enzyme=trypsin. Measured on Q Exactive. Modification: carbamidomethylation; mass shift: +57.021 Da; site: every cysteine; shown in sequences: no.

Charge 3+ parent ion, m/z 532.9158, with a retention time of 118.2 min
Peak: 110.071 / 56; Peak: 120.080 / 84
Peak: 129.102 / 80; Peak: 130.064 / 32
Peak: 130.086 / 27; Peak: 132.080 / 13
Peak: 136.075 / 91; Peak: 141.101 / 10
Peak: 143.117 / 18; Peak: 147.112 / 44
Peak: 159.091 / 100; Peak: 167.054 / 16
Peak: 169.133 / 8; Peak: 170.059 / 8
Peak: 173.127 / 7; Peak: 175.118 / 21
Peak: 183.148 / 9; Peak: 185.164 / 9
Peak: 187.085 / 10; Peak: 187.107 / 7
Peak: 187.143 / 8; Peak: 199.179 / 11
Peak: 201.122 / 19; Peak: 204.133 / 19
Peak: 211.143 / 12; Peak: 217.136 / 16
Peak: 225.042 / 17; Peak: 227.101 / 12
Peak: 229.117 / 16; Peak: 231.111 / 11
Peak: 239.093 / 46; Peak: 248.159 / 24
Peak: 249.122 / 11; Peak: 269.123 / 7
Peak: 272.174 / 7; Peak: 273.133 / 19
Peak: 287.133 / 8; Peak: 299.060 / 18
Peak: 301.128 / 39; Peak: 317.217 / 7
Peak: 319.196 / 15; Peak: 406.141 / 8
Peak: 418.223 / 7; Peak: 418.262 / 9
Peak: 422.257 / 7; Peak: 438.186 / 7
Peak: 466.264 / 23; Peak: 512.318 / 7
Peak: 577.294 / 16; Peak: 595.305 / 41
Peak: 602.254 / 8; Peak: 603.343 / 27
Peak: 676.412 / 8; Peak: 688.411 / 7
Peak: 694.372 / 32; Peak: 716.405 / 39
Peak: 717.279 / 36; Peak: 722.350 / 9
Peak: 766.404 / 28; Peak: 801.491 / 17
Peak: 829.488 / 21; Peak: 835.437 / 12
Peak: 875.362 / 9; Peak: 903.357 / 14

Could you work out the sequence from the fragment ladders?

Precursor: m/z 532.9158; charge: 3+; neutral mass: 1595.726 Da.

Starting from water plus a proton (19.018), the y series reads from the C-terminus:
y1 147.112: +128.094 = K
y2 248.159: +101.047 = T
y3 319.196: +71.037 = A
y4 466.264: +147.068 = F
y5 595.305: +129.041 = E
y6 694.372: +99.067 = V
Difference between MH+ and the last y ion: 902.36 = an open gap

Starting from a proton (1.007), the b series reads from the N-terminus:
b2 301.128: +300.121 = maybe H + Y, or N + W; order not shown
b? 602.254: +301.126 = maybe D + W; order not shown
b? 717.279: +115.025 = D
b? 903.357: +186.078 = W

Result: [300.121 Da][301.126 Da]DWVEFATK, incomplete where a mass is shown.

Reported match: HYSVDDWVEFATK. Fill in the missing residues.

300.121 Da is HY, whose residues add up to 300.122.
301.126 Da is SVD, whose residues add up to 301.127.
The whole peptide comes to 1595.726 Da, against 1595.726 measured.

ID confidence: 99%
Ion assignments: imm(H) at 110.071 | imm(F) at 120.080 | y1-H2O+ at 129.102 | y1-NH3+ at 130.086 | imm(Y) at 136.075 | y1+ at 147.112 | imm(W) at 159.091 | int. SV at 187.107 | int. VE-CO at 201.122 | int. VE at 229.117 | y2+ at 248.159 | a2+ at 273.133 | b2+ at 301.128 | y3+ at 319.196 | y4+ at 466.264 | y5-H2O+ at 577.294 | y5+ at 595.305 | b5+ at 602.254 | y6+ at 694.372 | b6+ at 717.279 | a7+ at 875.362 | b7+ at 903.357